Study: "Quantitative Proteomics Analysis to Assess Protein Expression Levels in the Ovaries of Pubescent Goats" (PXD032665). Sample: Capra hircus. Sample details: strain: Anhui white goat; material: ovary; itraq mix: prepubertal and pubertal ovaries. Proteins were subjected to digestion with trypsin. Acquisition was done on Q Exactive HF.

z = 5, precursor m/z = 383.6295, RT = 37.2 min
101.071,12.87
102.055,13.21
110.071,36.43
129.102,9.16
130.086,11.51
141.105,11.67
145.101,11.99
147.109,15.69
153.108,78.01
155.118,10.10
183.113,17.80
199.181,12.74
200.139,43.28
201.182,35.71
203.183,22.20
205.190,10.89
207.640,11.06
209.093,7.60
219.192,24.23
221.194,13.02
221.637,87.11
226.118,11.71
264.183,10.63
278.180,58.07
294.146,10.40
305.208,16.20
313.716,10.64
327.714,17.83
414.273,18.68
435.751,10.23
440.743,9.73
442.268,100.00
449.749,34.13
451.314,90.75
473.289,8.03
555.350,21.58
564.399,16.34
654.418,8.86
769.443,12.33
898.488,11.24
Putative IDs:
#1 [+304.2054]-HLVDEPQNLIK[+304.2054] (firm)
Modifications: an iTRAQ 8-plex tag on the N-terminus and an iTRAQ 8-plex tag on K11
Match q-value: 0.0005
Matched peaks: 101.07 immonium Q, 102.06 immonium E, 110.07 immonium H, 221.64 b1(2+), 226.12 internal-PQ, 278.18 b2(2+), 305.21 tag ion, 327.71 b3(2+), 414.27 a1, 440.74 b5-H2O(2+), 442.27 b1, 449.75 b5(2+), 451.31 y1, 555.35 b2, 564.40 y2, 654.42 b3, 769.44 b4, 898.49 b5